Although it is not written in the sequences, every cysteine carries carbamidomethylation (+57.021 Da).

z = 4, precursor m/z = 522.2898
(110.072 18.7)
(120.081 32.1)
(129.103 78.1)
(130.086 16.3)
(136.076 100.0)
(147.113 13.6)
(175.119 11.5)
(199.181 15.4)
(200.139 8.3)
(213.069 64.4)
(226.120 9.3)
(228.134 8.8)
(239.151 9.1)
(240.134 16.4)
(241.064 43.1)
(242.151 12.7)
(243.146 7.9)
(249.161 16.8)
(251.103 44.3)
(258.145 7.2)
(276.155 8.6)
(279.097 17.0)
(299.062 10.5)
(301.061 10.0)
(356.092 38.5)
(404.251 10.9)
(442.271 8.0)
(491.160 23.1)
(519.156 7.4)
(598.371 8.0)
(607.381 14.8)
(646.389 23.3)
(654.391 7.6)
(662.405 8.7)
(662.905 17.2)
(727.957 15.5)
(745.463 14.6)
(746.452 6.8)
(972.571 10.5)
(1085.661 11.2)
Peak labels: 607.38: y10^2 | 175.12: y1 | 1085.66: y9 | 662.41: y11-H2O^2 | 598.37: y10-H2O^2
Assignment: [Acetyl]-AWGRMTQQIVKVNKQTR (tentative, 50%); else DYQRATQRLAGIPELLNK (speculative, 15%); else none of these (speculative, 35%)
Precursor neutral mass: 2085.130 Da

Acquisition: The sample analysed here came from Homo sapiens. The technique used to fragment the peptides was HCD.